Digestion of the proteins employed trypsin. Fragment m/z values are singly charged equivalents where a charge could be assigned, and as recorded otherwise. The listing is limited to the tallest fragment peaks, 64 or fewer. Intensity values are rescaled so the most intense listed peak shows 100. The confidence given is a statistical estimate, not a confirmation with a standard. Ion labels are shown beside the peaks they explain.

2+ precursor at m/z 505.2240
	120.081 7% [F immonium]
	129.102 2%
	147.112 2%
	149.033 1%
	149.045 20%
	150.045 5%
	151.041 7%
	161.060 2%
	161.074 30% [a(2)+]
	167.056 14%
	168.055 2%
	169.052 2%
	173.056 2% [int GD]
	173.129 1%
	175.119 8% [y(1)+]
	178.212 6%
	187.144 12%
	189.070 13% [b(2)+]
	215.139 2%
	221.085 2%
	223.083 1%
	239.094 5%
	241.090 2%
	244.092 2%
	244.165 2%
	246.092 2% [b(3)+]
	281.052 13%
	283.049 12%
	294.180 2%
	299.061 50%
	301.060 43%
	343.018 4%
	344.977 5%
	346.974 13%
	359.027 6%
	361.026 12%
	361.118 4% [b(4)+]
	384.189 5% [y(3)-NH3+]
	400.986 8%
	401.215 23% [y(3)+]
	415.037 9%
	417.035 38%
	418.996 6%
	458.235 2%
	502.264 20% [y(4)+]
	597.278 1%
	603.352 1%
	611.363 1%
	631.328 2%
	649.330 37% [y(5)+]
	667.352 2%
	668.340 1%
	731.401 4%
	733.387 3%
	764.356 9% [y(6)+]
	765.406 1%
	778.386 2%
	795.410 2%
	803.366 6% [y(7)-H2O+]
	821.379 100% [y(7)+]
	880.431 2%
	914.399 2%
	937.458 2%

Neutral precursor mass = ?
1008.433 Da, obtained as 2 × (m/z − 1.00728).

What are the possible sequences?
GMGDFTPER
Est. probability: 0.99

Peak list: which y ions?
y1, y3, y4, y5, y6 and y7.

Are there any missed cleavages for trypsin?
Zero.